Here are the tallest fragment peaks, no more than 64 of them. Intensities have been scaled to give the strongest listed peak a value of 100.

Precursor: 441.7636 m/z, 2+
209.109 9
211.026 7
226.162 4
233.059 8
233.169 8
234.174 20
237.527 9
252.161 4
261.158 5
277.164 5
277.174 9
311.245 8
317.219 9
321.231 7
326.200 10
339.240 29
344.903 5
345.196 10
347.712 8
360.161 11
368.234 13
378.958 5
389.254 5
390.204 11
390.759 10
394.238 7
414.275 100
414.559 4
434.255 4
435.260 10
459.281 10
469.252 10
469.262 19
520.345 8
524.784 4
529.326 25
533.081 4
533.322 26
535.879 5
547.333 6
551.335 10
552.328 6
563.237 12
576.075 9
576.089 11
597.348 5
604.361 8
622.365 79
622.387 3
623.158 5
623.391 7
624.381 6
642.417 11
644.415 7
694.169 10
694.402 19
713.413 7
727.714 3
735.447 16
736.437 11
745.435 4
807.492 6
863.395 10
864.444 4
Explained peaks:
317.22 y3
414.28 y4
551.34 y5
622.37 y6
735.45 y7
368.23 y7^2
261.16 b2
469.25 b4
694.40 b6
347.71 b6^2
807.49 b7
233.17 a2
339.24 internal PKL
434.26 internal AHPK
Possible sequences:
- FIAHPKLG - 0.99
Molecular formula: C43H67N11O9
Calculated mass: 881.5123 Da
Matched intensity: 43%
Cleavages seen: 7 of 7
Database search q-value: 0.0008
Observed mass: 881.513 Da

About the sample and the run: In terms of species, the sample is from Mus musculus. Sample conditions: material: liver; extract: endogenous peptide extract. The peptides under study were measured in the absence of a protease digestion step. MS/MS acquired on timsTOF HT.